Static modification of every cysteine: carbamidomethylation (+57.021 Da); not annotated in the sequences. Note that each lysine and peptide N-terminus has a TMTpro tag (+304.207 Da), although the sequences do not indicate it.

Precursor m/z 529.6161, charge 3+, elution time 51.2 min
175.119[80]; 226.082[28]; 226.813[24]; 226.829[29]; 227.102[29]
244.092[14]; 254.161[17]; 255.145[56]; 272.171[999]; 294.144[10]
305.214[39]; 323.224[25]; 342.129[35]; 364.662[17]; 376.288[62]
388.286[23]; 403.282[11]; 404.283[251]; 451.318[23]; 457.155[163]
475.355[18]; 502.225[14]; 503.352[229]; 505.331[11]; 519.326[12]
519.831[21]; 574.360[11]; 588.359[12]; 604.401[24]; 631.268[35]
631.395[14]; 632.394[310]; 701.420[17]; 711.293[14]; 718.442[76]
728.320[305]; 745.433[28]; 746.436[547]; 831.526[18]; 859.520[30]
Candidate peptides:
1. VVENIPEDDPR, 0.99
PTMs: only the fixed ones
Error: -0.5 ppm
Intensity explained: 93%
Bond coverage: 9 of 10
Protein match: Putative K(+)-stimulated pyrophosphate-energized sodium pump (ppa, Q6MMC1)
Residues: 195-205
Species: Bdellovibrio bacteriovorus
Measured neutral mass: 1585.826 Da
Residues the ladder does not order: none
Fragment ions:
mz,ion
175.119,y1
226.082,int(EN-H2O)
227.102,int(PE)
244.092,int(EN)
254.161,y2-H2O
255.145,y2-NH3
272.171,y2
305.214,intact tag
342.129,int(PED)
364.662,y6²⁺
376.288,a1
404.283,b1
457.155,int(PEDD)
475.355,a2
502.225,y4
503.352,b2
604.401,a3
631.268,y5
632.394,b3
711.293,y6-NH3
718.442,a4
728.320,y6
746.436,b4
831.526,a5
859.520,b5

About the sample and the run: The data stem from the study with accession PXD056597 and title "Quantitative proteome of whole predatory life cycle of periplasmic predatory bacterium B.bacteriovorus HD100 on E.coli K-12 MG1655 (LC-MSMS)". The sample was obtained from Bdellovibrio bacteriovorus HD100. The sample: strain: HD100 and K-12 MG1655; material: cell pellet; genotype: wild type; medium: Ca/HEPES buffer. Proteins were proteolysed with trypsin. Source instrument: Orbitrap Fusion Lumos.